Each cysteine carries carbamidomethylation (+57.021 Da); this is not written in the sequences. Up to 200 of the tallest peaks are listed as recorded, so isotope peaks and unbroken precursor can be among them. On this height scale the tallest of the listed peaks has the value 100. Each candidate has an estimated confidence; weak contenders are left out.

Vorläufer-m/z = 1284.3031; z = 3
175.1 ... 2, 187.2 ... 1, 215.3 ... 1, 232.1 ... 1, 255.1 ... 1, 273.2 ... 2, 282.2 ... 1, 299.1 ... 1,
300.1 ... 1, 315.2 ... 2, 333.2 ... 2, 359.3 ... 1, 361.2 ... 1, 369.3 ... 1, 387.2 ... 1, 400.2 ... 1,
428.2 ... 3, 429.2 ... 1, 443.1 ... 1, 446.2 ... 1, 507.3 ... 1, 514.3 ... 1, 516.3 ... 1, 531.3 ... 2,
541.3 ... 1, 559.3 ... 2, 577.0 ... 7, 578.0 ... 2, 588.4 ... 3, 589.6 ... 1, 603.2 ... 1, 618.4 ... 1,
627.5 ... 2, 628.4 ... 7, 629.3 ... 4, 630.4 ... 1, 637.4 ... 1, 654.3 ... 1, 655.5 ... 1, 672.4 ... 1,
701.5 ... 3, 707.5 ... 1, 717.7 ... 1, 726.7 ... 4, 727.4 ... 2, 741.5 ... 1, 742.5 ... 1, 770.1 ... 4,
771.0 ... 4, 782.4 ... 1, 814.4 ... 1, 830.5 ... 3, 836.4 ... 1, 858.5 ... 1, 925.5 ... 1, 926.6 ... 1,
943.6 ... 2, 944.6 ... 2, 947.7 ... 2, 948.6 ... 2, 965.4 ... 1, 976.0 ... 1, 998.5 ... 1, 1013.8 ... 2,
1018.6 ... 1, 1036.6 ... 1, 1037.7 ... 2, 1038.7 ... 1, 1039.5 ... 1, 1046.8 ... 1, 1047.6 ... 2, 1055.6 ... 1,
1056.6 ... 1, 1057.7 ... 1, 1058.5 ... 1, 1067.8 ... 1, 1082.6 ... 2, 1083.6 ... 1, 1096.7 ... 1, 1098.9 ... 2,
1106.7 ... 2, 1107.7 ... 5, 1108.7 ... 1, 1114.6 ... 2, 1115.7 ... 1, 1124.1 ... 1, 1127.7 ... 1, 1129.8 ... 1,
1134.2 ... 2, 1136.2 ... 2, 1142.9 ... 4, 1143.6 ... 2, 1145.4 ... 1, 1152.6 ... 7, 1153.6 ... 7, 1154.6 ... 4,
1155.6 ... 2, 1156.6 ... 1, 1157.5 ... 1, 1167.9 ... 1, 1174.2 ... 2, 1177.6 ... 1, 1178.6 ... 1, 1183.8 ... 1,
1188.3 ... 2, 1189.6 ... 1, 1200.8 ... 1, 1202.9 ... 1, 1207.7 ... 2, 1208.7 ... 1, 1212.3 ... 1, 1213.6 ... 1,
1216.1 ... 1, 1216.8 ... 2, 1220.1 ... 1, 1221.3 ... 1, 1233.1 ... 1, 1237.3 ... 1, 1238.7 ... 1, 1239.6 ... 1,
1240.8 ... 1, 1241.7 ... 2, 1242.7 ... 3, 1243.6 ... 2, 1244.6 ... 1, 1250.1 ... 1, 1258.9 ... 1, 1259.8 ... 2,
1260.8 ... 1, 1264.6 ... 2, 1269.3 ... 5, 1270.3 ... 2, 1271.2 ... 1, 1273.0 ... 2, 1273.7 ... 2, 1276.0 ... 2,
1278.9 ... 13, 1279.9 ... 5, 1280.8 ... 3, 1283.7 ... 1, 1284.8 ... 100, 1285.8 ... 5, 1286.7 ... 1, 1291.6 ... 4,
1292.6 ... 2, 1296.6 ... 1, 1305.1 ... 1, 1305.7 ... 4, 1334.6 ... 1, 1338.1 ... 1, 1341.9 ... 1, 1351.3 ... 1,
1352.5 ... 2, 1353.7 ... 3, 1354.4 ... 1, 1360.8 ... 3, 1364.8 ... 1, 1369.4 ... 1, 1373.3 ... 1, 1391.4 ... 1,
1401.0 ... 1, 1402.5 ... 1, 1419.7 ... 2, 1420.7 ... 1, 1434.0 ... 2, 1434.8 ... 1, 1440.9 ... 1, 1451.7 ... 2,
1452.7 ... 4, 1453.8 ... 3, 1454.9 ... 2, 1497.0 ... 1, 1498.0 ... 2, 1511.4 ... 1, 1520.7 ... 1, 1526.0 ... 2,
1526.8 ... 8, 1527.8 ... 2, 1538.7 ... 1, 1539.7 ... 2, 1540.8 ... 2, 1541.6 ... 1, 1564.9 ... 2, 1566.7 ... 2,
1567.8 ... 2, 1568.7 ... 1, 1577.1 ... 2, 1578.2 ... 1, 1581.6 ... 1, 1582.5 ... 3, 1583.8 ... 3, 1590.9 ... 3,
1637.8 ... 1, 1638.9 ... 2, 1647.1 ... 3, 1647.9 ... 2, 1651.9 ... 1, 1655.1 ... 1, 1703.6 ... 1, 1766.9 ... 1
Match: CATILLQGKEQPLDEEMKEAFQNAYLELGGLGER [99%]
Monoisotopic mass: 3849.8917 Da
Precursor error: -1.1 ppm
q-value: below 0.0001
Organism: Mus musculus
Order not shown by the fragments: C1-A2, Q7-G8, K9-E10, P12-L13, M17-K18, G30-L31, G32-E33
Assigned peaks:
- 175.1: y1
- 361.2: y3
- 531.3: y5
- 588.4: y6
- 701.5: y7
- 830.5: y8
- 943.6: y9
- 1106.7: y10
- 1177.6: y11
- 1291.6: y12
- 1419.7: y13
- 1566.7: y14
- 1637.8: y15
- 1766.9: y16
- 1013.8: y18++
- 1305.1: y23++
- 1369.4: y24++
- 1498.0: y26++
- 1647.1: y29++
- 1703.6: y30++
- 232.1: b2
- 333.2: b3
- 446.2: b4
- 559.3: b5
- 672.4: b6
- 1114.6: b10
- 1242.7: b11
- 1452.7: b13
- 726.7: b13++
- 1567.8: b14
- 1107.7: b19++
- 1216.8: b21++
- 1373.3: b24++
- 1511.4: b26++
- 514.3: y5-NH3
- 925.5: y9-H2O
- 1273.7: y12-H2O
- 428.2: b4-H2O
- 654.3: b6-H2O
- 782.4: b7-H2O
- 1096.7: b10-H2O
- 1651.9: b29-H2O++
- 589.6: y6 13C
- 944.6: y9 13C
- 1115.7: b10 13C
- 1178.6: y11 13C
- 1243.6: b11 13C
- 1292.6: y12 13C
- 1420.7: y13 13C
- 1453.8: b13 13C
- 1568.7: b14 13C

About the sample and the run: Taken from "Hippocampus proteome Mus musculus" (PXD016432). Sample source (organism): Mus musculus. The digest was prepared with trypsin. Recorded with HCD fragmentation (instrument: Orbitrap Fusion ETD). Fragment tolerance: 0.5 m/z.